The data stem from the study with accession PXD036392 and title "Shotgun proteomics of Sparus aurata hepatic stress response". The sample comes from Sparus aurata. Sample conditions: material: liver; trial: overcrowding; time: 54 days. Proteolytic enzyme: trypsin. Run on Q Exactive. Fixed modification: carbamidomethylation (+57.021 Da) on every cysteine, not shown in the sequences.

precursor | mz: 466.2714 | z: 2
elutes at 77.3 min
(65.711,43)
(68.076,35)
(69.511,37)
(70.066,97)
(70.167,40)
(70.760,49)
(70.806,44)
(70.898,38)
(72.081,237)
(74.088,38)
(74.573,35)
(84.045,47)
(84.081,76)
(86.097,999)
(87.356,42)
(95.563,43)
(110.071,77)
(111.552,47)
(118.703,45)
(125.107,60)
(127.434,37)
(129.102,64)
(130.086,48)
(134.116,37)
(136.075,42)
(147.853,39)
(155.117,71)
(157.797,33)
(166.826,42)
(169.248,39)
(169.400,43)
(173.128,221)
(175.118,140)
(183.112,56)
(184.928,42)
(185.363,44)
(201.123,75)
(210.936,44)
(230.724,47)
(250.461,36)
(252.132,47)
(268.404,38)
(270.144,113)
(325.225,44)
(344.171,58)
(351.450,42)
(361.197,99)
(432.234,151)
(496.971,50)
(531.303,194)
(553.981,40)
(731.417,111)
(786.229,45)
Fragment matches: y1 at 175.12, y2 at 361.20, y3 at 432.23, y4 at 531.30, y6 at 731.42, b2 at 201.12, y2-NH3 at 344.17, b2-H2O at 183.11, b3-H2O at 270.14, a2 at 173.13, imm(V) at 72.08, imm(L/I) at 86.10
Rank 1: LSSLVAWR
Assignment confidence: 99%
Mods: none
Molecular formula: C43H70N12O11
Theoretical neutral mass: 930.5287 Da
Cleavages seen: 5 of 7
Protein match: Perilipin (PLIN2, A0A671YVB0)
Protein positions: 277-284
Protein's organism: Sparus aurata